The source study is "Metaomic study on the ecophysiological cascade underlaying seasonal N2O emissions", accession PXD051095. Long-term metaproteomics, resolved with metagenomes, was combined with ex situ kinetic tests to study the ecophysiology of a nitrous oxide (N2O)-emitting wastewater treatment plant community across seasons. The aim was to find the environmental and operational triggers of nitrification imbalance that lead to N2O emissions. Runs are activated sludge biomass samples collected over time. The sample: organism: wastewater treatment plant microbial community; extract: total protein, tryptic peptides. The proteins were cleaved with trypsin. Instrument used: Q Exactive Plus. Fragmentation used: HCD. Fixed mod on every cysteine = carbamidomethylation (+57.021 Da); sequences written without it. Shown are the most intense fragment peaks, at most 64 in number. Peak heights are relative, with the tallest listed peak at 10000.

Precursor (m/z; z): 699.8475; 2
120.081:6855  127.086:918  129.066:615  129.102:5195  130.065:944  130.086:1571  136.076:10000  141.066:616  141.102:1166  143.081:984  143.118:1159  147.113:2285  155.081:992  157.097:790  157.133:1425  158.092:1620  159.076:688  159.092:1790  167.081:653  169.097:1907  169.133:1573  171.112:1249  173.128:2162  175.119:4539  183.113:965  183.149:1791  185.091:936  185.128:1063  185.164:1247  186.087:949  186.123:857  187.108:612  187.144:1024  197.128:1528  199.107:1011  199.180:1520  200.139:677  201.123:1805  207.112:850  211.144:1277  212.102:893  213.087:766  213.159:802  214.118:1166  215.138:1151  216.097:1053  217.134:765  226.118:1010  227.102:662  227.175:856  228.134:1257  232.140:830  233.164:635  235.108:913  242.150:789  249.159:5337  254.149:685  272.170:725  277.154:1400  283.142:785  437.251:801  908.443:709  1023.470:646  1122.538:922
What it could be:
1) YLVDEVQDVYR - 99%
Modified residues: none
Elemental formula: C63H95N15O21
Annotation:
immonium Y: 136.076
y(1)-NH3: 158.092
y(1): 175.119
a(2): 249.159
b(2): 277.154
y(3): 437.251
y(7): 908.443
y(8): 1023.470
y(9): 1122.538